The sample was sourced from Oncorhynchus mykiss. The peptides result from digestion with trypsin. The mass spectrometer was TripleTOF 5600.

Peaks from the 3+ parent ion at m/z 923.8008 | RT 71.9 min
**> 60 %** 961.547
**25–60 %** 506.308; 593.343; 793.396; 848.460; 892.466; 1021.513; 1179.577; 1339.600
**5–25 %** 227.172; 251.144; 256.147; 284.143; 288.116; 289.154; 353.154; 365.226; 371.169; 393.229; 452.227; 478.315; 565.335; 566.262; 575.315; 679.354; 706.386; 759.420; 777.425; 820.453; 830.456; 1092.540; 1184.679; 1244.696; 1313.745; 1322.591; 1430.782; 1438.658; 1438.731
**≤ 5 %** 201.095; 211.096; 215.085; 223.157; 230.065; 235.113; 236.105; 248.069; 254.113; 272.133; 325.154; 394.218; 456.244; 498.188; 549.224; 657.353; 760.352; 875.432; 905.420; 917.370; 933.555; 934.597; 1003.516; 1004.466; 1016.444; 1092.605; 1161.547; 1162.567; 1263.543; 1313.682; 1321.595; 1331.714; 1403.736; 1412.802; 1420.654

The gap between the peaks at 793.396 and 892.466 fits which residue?
Delta = 99.070; match: valine (V) (residue mass 99.068).

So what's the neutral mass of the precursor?
2768.381 Da = 3 × (m/z − 1.00728).

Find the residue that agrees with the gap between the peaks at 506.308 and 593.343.
A gap of 87.035 fits serine (S), residue mass 87.032.

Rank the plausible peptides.
1) AALHISPSALPWSVC(+57.02)SAEVNLNYNR - 99%

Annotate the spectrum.
248.07	internal C(+57.02)S
272.13	y2-NH3
371.17	internal PWS
393.23	b4
452.23	y3
456.24	internal EVNL
478.32	a5
506.31	b5
566.26	y4
593.34	b6
657.35	b13-H2O^2
679.35	y5
759.42	b8-H2O
777.43	b8
793.40	y6
830.46	b9-H2O
848.46	b9
875.43	y7-NH3
892.47	y7
933.56	a10
961.55	b10
1004.47	y8-NH3
1021.51	y8
1092.54	y9
1162.57	y10-NH3
1179.58	y10
1244.70	b12
1313.68	b13-H2O
1321.60	y11-H2O
1322.59	y11-NH3
1331.71	b13
1339.60	y11
1420.65	y12-H2O
1430.78	b14
1438.66	y12

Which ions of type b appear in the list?
b4, b5, b6, b8, b9, b10, b12, b13 and b14.

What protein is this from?
Carboxypeptidase (ctsa, A0A060WYC3), residues 340 to 364.